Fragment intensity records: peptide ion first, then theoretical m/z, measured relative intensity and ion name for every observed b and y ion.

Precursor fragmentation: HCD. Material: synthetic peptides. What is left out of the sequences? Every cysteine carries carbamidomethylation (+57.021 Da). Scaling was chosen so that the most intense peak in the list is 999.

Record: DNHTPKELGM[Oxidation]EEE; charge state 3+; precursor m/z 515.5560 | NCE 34
148.060	999	y(1)
230.077	42	b(2)
277.103	25	y(2)
347.169	21	b(6)²⁺
367.136	190	b(3)
411.691	38	b(7)²⁺
468.184	229	b(4)
496.743	305	b(9)²⁺
565.237	10	b(5)
570.261	132	b(10)²⁺
634.782	136	b(11)²⁺
658.295	25	y(11)²⁺
693.331	11	b(6)
699.304	29	b(12)²⁺
822.374	15	b(7)
935.458	16	b(8)
992.480	11	b(9)
1139.515	4	b(10)

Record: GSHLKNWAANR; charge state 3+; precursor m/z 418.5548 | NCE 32
145.061	37	b(2)
175.119	290	y(1)
262.153	23	b(5)²⁺
282.120	327	b(3)
289.162	137	y(2)
319.174	43	b(6)²⁺
360.199	955	y(3)
395.204	164	b(4)
412.214	50	b(7)²⁺
430.230	37	y(7)²⁺
431.236	999	y(4)
486.772	34	y(8)²⁺
523.299	33	b(5)
555.302	37	y(9)²⁺
617.315	303	y(5)
637.342	43	b(6)
731.358	231	y(6)
859.453	49	y(7)

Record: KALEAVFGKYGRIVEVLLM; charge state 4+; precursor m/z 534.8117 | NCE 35
150.058	999	y(1)
200.139	24	b(2)
263.142	197	y(2)
306.689	4	b(6)²⁺
313.223	23	b(3)
408.734	4	b(8)²⁺
442.266	37	b(4)
478.614	11	b(13)³⁺
511.636	16	b(14)³⁺
513.303	60	b(5)
554.313	14	b(10)²⁺
554.651	355	b(15)³⁺
587.673	376	b(16)³⁺
612.372	116	b(6)
625.368	68	b(17)³⁺
660.875	24	b(12)²⁺
660.889	24	y(11)²⁺
703.406	22	y(6)
717.417	34	b(13)²⁺
759.440	54	b(7)
766.951	54	b(14)²⁺
816.461	25	b(8)
831.472	470	b(15)²⁺
881.007	704	b(16)²⁺
937.549	265	b(17)²⁺
944.556	15	b(9)